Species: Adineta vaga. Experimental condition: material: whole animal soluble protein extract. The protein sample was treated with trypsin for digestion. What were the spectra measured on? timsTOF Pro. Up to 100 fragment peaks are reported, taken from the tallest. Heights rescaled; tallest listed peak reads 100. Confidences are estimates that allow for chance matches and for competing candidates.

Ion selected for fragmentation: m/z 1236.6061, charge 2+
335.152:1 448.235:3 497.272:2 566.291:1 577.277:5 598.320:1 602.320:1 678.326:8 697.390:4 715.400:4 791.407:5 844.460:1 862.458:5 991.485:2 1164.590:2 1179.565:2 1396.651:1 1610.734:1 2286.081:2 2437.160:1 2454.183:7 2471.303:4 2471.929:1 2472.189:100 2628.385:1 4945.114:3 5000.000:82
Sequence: VSGALSSIFSQSETSEALTEIC(cam)R - very high
Modified residues: carbamidomethylation on C22 | Formula: C103H170N28O40S | Mass error: +5.1 ppm | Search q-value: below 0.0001 | Observed mass: 2471.198 Da | Residues whose order the peaks leave open: V1-S2, G3-S7, S10-S12, T14-S15, C22-R23
Ions assigned: {"y2": 335.152, "y3": 448.235, "y4": 577.277, "y5": 678.326, "y6": 791.407, "y8": 991.485, "y10": 1179.565, "y21": 2286.081, "b7": 602.320, "b8": 715.400, "b9": 862.458, "b12": 1164.590, "b16": 1610.734, "b6-H2O": 497.272, "b8-H2O": 697.390, "b9-H2O": 844.460, "precursor": 2472.189}